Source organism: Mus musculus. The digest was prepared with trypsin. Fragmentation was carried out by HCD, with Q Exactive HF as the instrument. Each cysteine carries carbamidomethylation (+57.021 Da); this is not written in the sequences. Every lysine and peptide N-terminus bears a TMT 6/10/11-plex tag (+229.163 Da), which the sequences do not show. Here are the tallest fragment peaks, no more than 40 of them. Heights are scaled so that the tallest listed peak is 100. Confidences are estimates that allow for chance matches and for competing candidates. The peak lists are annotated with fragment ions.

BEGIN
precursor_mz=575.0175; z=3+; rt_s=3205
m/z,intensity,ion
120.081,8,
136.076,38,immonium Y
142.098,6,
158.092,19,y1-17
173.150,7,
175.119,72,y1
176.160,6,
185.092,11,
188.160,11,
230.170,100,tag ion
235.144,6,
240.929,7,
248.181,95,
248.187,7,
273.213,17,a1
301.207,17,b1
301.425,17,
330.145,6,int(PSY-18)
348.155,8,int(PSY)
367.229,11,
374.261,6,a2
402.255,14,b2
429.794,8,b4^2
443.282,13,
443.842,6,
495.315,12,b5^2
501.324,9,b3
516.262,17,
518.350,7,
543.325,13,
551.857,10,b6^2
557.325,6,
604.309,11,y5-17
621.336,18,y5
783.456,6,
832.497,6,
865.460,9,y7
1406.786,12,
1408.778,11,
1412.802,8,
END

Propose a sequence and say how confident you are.
ATVKMLPSYVR
Reliability: confident, 99%

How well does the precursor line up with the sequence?
The error is +2.2 ppm, given a calculated m/z of 575.0162.

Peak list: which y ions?
y1, y5 and y7.

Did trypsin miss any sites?
1, on the C-terminal side of K4.